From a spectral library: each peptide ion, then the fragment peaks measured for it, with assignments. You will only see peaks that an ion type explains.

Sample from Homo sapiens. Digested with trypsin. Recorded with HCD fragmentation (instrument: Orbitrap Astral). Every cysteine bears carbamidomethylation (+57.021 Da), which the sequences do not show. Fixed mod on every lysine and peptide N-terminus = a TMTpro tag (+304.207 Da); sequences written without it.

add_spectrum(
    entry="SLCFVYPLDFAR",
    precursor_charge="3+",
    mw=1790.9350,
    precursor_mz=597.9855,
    peaks={
    120.080: (96, "imm(F)"),
    136.075: (65, "imm(Y)"),
    158.092: (4, "y1-NH3"),
    175.118: (16, "y1"),
    183.149: (12, "int PL-CO"),
    211.144: (5, "int PL"),
    229.129: (5, "y2-NH3"),
    263.101: (4, "int DF"),
    326.169: (18, "int PLD"),
    359.695: (13, "y6++"),
    376.197: (5, "y3-NH3"),
    392.246: (18, "b1"),
    393.224: (42, "y3"),
    473.239: (4, "int PLDF"),
    477.335: (5, "a2"),
    505.330: (35, "b2"),
    508.251: (18, "y4"),
    621.333: (18, "y5"),
    637.362: (18, "a3"),
    665.360: (63, "b3"),
    701.360: (9, "y6-NH3"),
    718.387: (100, "y6"),
    784.433: (20, "a4"),
    812.428: (50, "b4"),
    881.449: (53, "y7"),
    883.499: (5, "a5"),
    911.496: (16, "b5"),
    980.526: (4, "y8"),
    1074.567: (5, "b6"),
    1127.591: (4, "y9")
}
)
Certainty: 0.99

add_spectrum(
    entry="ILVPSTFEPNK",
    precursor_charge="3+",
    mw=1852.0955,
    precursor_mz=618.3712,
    peaks={
    120.080: (67, "imm(F)"),
    268.128: (15, "int PST-H2O"),
    286.141: (7, "int PST"),
    305.213: (24, "tag ion"),
    323.197: (15, "y3-NH3++"),
    331.709: (20, "y3++"),
    390.303: (9, "a1"),
    418.297: (31, "b1"),
    451.319: (26, "y1"),
    531.381: (60, "b2"),
    565.363: (30, "y2"),
    630.451: (100, "b3"),
    662.411: (56, "y3"),
    897.575: (13, "b6-H2O"),
    938.518: (8, "y5"),
    1191.692: (8, "b8")
}
)
Certainty: 0.99

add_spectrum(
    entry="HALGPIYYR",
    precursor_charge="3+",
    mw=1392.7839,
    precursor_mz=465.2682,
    peaks={
    110.071: (16, "imm(H)"),
    112.087: (4, "imm(R-NH3)"),
    136.075: (9, "imm(Y)"),
    155.081: (18, "int GP"),
    158.092: (3, "y1-NH3"),
    175.119: (22, "y1"),
    183.149: (14, "int PI-CO"),
    211.144: (5, "int PI"),
    221.640: (100, "b1++"),
    257.159: (30, "b2++"),
    268.165: (8, "int LGP"),
    299.139: (8, "int YY-CO"),
    305.214: (11, "tag ion"),
    321.155: (6, "y2-NH3"),
    327.136: (4, "int YY"),
    338.181: (5, "y2"),
    342.210: (11, "b4++"),
    356.194: (8, "y5++"),
    414.278: (22, "a1"),
    442.274: (87, "b1"),
    484.219: (12, "y3-NH3"),
    485.315: (6, "a2"),
    501.244: (34, "y3"),
    513.311: (46, "b2"),
    614.328: (23, "y4"),
    626.394: (5, "b3"),
    683.415: (6, "b4"),
    711.381: (29, "y5"),
    751.374: (6, "y6-NH3"),
    768.401: (63, "y6"),
    881.487: (20, "y7"),
    952.526: (6, "y8")
}
)
Certainty: 0.99

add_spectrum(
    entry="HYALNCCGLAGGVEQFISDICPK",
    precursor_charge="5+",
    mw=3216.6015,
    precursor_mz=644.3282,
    peaks={
    120.080: (30, "imm(F)"),
    201.123: (5, "int IS"),
    240.097: (8, "int EQ-H2O"),
    258.108: (8, "int EQ"),
    274.690: (30, "y2++"),
    316.149: (7, "int ISD"),
    338.690: (7, "b3++"),
    354.704: (10, "y3++"),
    442.273: (9, "b1"),
    451.320: (24, "y1"),
    452.253: (10, "b5++"),
    532.270: (9, "b6++"),
    548.373: (100, "y2"),
    605.337: (5, "b2"),
    612.285: (8, "b7++"),
    640.795: (49, "b8++"),
    676.374: (8, "b3"),
    697.337: (25, "b9++"),
    708.403: (12, "y3"),
    732.855: (19, "b10++"),
    761.365: (11, "b11++"),
    789.458: (8, "b4"),
    789.876: (27, "b12++"),
    839.410: (9, "b13++"),
    903.501: (5, "b5"),
    903.930: (7, "b14++"),
    967.961: (9, "b15++")
}
)
Certainty: 0.99